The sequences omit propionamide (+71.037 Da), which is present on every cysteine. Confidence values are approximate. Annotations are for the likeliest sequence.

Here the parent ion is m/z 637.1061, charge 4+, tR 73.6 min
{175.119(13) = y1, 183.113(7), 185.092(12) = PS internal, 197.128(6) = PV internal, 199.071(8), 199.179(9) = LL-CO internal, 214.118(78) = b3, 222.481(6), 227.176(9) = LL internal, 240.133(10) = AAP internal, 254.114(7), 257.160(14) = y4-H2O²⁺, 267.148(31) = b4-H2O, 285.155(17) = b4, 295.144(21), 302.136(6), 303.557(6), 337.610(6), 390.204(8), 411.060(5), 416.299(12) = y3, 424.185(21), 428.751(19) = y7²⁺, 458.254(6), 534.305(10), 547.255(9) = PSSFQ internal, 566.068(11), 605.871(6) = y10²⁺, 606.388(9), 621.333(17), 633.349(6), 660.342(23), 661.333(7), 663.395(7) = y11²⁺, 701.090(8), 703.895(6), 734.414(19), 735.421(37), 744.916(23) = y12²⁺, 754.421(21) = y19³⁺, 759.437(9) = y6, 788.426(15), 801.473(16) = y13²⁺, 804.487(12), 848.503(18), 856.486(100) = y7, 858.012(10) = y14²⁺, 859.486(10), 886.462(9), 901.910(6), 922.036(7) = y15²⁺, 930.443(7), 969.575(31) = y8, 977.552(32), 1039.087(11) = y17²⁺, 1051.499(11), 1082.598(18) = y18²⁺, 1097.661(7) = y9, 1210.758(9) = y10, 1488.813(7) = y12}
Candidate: AAAAPSSFQLLYDLKLPVEDKIR, probability 99%
Calculated mass: 2544.3952 Da
Bond coverage: 16 of 22
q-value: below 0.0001
Observed mass: 2544.395 Da
Order not fixed by the main ion series: S7-F8, V18-D20, K21-I22
Probably mixed in: FFEILSPVYR, 2+, precursor 635.84. Ions: 295.14: b2, 424.19: b3, 534.31: y4, 621.33: y5, 734.41: y6

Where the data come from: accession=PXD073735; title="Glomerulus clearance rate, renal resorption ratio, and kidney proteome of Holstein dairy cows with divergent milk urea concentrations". Origin (species): Bos taurus. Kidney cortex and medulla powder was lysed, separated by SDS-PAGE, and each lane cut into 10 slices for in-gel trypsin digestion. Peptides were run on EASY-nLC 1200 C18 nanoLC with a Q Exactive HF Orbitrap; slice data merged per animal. Sample details: strain: German Holstein; material: kidney cortex and medulla; medium: total mixed ration, 15% crude protein. The protein sample was treated with trypsin for digestion. Data were collected on Q Exactive HF.